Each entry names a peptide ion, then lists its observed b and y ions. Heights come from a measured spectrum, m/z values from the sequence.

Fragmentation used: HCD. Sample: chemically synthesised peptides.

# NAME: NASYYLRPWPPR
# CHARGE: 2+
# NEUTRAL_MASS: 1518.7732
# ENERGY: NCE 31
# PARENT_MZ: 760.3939
mz            Rel. Int. [%] annotation
175.119       39            y1
186.087       41            b2
272.172       14            y2
273.119       13            b3
369.224       60            y3
436.183       7             b4
624.338       10            y9++
624.812       11            b10++
652.357       100           y5
667.854       14            y10++
712.330       12            b6
808.458       8             y6
868.431       37            b7
1151.563      57            b9
1345.669      10            b11

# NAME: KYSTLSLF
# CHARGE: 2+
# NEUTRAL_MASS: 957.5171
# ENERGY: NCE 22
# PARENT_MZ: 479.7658
mz            Rel. Int. [%] annotation
166.086       90            y1
279.170       33            y2
292.166       2             b2
340.684       4             b6++
366.202       6             y3
379.198       3             b3
397.226       2             b7++
479.286       10            y4
580.334       1             y5
593.329       13            b5
680.361       51            b6
793.445       100           b7

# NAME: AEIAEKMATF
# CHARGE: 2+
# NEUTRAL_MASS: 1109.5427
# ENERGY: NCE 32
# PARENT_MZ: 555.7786
mz            Rel. Int. [%] annotation
166.086       92            y1
201.087       100           b2
267.134       61            y2
314.171       28            b3
385.208       7             b4
469.212       4             y4
514.251       5             b5
597.307       22            y5
726.349       26            y6
773.386       9             b7
797.386       58            y7
844.423       12            b8
910.470       21            y8